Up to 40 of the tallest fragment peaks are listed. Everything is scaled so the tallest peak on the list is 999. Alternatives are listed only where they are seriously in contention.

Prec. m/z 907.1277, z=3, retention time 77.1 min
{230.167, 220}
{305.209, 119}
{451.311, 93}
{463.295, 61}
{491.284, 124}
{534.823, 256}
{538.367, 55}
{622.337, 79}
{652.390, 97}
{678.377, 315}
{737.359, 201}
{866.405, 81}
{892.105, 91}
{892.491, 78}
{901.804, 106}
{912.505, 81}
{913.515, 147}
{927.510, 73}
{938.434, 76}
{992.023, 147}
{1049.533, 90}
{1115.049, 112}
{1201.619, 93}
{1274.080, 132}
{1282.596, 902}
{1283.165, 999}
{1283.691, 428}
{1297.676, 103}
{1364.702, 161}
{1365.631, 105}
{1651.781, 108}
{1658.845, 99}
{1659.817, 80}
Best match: [TMTpro]-WMDEAQALDTADRFINSK[TMTpro]
Probability correct: 0.90
Mods: a TMTpro tag on the N-terminus and a TMTpro tag on K18 | Theoretical neutral mass: 2718.3932 Da | Precursor mass error: -11.7 ppm | Cleavages seen: 8 of 17 | Measured neutral mass: 2718.361 Da
Identified fragments: 451.311 y1, 463.295 a1, 491.284 b1, 534.823 y6^2+, 622.337 b2, 652.390 y3, 678.377 y9^2+, 737.359 b3, 866.405 b4, 927.510 y14^2+, 992.023 y15^2+, 1049.533 y16^2+, 1115.049 y17^2+, 1651.781 b12

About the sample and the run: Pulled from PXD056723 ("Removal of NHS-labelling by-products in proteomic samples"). The study's record names Homo sapiens and Bos taurus. Proteolysis: trypsin. Which instrument and fragmentation? Orbitrap Ascend and HCD.